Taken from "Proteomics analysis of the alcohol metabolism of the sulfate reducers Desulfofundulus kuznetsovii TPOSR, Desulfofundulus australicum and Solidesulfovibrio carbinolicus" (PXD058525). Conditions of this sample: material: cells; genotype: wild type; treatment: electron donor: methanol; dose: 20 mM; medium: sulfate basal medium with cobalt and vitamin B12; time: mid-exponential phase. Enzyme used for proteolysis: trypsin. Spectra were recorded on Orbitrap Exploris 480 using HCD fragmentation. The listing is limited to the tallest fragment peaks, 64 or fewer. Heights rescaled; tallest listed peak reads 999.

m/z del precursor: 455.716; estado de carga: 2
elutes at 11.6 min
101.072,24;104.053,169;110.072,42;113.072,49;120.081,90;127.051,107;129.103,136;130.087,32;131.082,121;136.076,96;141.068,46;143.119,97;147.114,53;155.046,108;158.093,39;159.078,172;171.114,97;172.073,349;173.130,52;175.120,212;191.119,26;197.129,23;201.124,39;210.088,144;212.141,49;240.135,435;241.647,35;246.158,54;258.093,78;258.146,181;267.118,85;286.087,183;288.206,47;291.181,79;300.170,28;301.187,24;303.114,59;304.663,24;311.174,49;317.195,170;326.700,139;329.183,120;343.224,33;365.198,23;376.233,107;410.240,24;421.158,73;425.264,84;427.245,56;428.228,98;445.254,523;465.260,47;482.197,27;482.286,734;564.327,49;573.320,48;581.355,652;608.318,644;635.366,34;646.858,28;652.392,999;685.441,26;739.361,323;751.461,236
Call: GNMYQAAR (99%)
Chemical formula: C37H59N13O12S
Theoretical neutral mass: 909.4127 Da
Share of listed intensity explained: 35%
Bond coverage: 6 of 7
Neutral mass: 909.417 Da
Order taken from the database: G1-N2
Peak identities: immonium Q 101.07; immonium M 104.05; immonium Y 136.08; b2-NH3 155.05; y1-NH3 158.09; b2 172.07; y1 175.12; y2 246.16; b3-NH3 286.09; y3-NH3 300.17; b3 303.11; y5++ 304.66; y3 317.20; y4-H2O 427.25; y4-NH3 428.23; y4 445.25; y5 608.32; y6 739.36
Likely interfering peptide: GTVAVGHIR, 2+, precursor 455.27. Ions: b2 159.08; b3 258.15; y2 288.21; b4 329.18; y3 425.26; y4 482.29; y5 581.36; y6 652.39; y7 751.46